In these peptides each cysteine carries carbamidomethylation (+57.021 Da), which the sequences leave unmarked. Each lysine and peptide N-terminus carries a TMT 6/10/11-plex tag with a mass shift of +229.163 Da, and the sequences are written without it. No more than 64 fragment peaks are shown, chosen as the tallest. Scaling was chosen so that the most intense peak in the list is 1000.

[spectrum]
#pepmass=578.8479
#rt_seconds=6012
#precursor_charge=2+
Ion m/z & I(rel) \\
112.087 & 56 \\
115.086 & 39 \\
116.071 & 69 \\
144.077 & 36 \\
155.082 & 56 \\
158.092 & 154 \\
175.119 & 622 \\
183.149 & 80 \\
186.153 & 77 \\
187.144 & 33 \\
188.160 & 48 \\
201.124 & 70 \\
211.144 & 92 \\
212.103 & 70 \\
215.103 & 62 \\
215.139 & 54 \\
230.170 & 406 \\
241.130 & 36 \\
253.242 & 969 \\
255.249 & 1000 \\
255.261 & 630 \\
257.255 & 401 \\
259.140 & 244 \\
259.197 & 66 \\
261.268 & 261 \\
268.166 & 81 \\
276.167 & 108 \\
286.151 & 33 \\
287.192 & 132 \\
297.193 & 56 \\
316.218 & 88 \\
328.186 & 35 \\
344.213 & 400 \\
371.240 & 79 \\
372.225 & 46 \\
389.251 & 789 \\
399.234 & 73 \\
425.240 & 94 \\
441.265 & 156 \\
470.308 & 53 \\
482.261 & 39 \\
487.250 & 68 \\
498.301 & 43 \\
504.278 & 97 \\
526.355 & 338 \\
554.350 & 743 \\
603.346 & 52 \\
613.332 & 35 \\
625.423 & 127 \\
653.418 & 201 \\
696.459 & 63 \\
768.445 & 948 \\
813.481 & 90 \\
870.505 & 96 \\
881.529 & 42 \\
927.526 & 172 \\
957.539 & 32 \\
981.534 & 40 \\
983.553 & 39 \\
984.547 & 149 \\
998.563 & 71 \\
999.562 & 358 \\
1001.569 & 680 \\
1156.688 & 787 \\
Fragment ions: immonium R-NH3 112.087, y_1-NH3 158.092, y_1 175.119, intact tag 230.170, y_2-NH3 259.140, a_1 259.197, internal-GPL 268.166, y_2 276.167, b_1 287.192, a_2 316.218, internal-LVD 328.186, b_2 344.213, y_3-H2O 371.240, y_3-NH3 372.225, y_3 389.251, internal-PLVD 425.240, b_3 441.265, y_4-NH3 487.250, y_4 504.278, a_4 526.355, b_4 554.350, y_5 603.346, a_5 625.423, b_5 653.418, b_6 768.445, y_7 813.481, y_8 870.505, b_7 881.529, prec 1156.688
Candidate: GGPLVDLTR
Confidence: 0.99
Chemical formula: C48[13C]4H90N13[15N]O15; Calculated monoisotopic mass: 1155.6815 Da; Precursor mass error: -0.2 ppm; Bonds covered: 8 of 8; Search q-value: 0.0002; Protein match: Cytochrome P450 family 8 subfamily B member 1, tandem duplicate 2 (A0A3Q2ECB1); Residues: 344-352; Protein's organism: Cyprinodon variegatus; Order not fixed by the main ion series: none

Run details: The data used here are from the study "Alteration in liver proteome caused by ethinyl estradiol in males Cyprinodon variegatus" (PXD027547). Sample from Cyprinodon variegatus. Conditions of this sample: run type: fraction series; material: liver; sex: male; TMT mix: 5 ethinyl estradiol 100 ng/L pools and 5 solvent control (DMSO) pools; time: 7 days exposure. Proteolytic enzyme: trypsin. Which instrument? LTQ Orbitrap Elite.